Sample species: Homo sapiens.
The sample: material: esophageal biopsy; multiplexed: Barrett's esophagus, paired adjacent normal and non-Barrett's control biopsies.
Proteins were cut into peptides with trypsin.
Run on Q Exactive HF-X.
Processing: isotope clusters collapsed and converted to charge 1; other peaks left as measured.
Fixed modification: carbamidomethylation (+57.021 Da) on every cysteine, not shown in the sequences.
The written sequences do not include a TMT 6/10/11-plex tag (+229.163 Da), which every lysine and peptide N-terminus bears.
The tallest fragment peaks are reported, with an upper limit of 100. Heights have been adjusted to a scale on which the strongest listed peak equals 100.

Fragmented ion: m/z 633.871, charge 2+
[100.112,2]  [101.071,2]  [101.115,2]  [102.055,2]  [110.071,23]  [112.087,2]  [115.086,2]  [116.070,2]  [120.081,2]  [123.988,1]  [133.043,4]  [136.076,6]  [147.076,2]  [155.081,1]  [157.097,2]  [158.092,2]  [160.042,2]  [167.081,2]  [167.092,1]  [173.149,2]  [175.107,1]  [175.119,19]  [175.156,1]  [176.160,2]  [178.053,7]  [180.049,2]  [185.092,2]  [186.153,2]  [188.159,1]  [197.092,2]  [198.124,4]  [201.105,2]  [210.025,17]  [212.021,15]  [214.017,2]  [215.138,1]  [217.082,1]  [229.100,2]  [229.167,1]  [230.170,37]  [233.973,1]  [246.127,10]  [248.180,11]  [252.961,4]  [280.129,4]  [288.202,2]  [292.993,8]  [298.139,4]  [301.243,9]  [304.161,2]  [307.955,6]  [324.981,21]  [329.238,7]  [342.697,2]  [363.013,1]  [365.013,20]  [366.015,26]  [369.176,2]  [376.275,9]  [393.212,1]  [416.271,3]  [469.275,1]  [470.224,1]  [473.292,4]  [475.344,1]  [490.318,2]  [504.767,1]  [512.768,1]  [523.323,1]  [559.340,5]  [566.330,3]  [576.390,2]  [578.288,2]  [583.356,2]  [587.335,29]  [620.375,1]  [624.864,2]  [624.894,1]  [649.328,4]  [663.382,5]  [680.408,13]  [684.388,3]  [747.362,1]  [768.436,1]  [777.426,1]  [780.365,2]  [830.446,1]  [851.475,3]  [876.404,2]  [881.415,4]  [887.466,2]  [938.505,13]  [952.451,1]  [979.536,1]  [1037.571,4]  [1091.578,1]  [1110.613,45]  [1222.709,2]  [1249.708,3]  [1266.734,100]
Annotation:
  112.087 imm. R-NH3
  158.092 y1-NH3
  175.119 y1
  230.170 tag ion
  288.202 y2
  301.243 a1
  329.238 b1
  416.271 b2
  469.275 y4-NH3
  473.292 b3
  559.340 a4
  566.330 y5-NH3
  583.356 y5
  587.335 b4
  624.864 precursor-H2O^2+
  663.382 y6-NH3
  680.408 y6
  684.388 b5
  777.426 y7-NH3
  851.475 y8
  938.505 y9
  979.536 b8
  1266.734 precursor
Interpretation: VSGNPPPTIR
Certainty: confident, 99%
Mods: only the fixed ones
Molecular formula: C53[13C]4H96N15[15N]O16
Source protein: Inactive tyrosine-protein kinase transmembrane receptor ROR1 (ROR1, Q01973)
Protein positions: 81-90
Measured neutral mass: 1265.727 Da